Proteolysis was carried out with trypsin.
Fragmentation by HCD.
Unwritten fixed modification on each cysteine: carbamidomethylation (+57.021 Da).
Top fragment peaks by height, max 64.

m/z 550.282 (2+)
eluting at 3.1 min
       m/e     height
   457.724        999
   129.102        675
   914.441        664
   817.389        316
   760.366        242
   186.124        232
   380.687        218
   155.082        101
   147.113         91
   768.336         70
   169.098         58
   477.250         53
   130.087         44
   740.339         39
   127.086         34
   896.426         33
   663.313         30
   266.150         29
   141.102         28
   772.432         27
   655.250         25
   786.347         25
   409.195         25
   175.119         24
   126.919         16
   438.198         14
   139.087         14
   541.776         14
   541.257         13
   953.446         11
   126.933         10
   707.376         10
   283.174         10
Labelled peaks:
| m/z | ion |
|---|---|
| 457.724 | y9++ |
| 129.102 | y1-H2O+ |
| 914.441 | y9+ |
| 817.389 | y8+ |
| 760.366 | y7+ |
| 186.124 | b2+ |
| 380.687 | y7++ |
| 155.082 | internal-PG |
| 147.113 | y1+ |
| 169.098 | b2-NH3+ |
| 477.250 | y4+ |
| 130.087 | y1-NH3+ |
| 127.086 | internal-PG-CO |
| 896.426 | y9-H2O+ |
| 663.313 | y6+ |
| 266.150 | b3-NH3+ |
| 409.195 | y8++ |
| 438.198 | internal-PGPGE |
| 953.446 | b10+ |
| 283.174 | b3+ |
Leading candidate: GKPGPGECGIK
Match confidence: 0.99
Also possible: none found
Cleavages seen: 6 of 10
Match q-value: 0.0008
Neutral mass: 1098.549 Da
Stretches of unproven order: G1-K2, G6-E7, C8-I10